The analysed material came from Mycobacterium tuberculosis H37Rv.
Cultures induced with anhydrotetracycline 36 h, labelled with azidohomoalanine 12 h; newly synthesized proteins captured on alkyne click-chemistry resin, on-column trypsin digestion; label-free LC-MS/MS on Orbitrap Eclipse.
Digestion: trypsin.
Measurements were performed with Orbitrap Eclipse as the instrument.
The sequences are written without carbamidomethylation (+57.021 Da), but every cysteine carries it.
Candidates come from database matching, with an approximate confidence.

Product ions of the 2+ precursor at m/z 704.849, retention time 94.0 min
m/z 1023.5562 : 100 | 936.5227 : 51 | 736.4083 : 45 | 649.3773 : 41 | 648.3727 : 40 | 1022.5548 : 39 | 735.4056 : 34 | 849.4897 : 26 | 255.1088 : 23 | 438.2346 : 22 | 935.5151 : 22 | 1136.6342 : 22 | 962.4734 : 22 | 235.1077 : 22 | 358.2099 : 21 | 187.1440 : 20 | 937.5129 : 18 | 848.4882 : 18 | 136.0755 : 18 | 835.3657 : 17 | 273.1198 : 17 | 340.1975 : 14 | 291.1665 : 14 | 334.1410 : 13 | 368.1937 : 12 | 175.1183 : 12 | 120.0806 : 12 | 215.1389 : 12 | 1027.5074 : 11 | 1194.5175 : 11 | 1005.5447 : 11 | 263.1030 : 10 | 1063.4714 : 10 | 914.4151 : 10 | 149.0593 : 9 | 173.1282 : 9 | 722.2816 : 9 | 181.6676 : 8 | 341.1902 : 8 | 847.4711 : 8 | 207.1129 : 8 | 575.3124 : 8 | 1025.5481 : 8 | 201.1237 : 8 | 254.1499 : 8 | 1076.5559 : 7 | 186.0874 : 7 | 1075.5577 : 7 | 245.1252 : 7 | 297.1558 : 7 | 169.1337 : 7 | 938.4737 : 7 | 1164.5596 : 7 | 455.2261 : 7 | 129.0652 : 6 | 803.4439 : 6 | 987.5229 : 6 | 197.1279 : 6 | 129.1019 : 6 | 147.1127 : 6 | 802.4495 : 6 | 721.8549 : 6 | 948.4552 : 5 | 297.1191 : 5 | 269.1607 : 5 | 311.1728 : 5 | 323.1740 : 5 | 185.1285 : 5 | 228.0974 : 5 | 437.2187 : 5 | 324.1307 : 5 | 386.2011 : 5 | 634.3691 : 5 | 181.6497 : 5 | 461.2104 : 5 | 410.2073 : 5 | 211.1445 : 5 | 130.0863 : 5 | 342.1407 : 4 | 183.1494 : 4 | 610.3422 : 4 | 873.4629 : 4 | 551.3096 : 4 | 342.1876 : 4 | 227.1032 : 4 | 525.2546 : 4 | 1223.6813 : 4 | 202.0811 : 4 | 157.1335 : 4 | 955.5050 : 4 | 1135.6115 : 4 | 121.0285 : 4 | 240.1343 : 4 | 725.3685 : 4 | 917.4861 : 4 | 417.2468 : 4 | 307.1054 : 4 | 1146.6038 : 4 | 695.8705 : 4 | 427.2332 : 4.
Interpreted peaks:
- y1, 175.1183
- y3, 417.2468
- y5, 575.3124
- y7, 802.4495
- y8, 962.4734
- y9, 1075.5577
- y10, 1146.6038
- b2, 263.1030
- b3, 334.1410
- a2, 235.1077
- immonium F, 120.0806
- y9 iso1, 1076.5559
First choice: DFALCVQSALER
Probability correct: 0.90
Other candidates: nothing close
PTMs: only the fixed ones
Formula: C60H97N17O20S
Backbone bonds with an ion: 7 of 11
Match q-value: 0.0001
Source protein: Conserved protein (Rv1455, O53147)
Residues: 265-276
Observed mass: 1407.683 Da
Stretches of unproven order: D1-F2, V6-Q7, S8-A9, L10-E11
Probable second peptide in the scan: AGGSLSSLSPLFGSK [z=2] - b2 129.0652, y1 147.1127, b3 186.0874, b4 273.1198, y3 291.1665, b5 386.2011, y4 438.2346, y6 648.3727, y7 735.4056, y8 848.4882, y9 935.5151, y10 1022.5548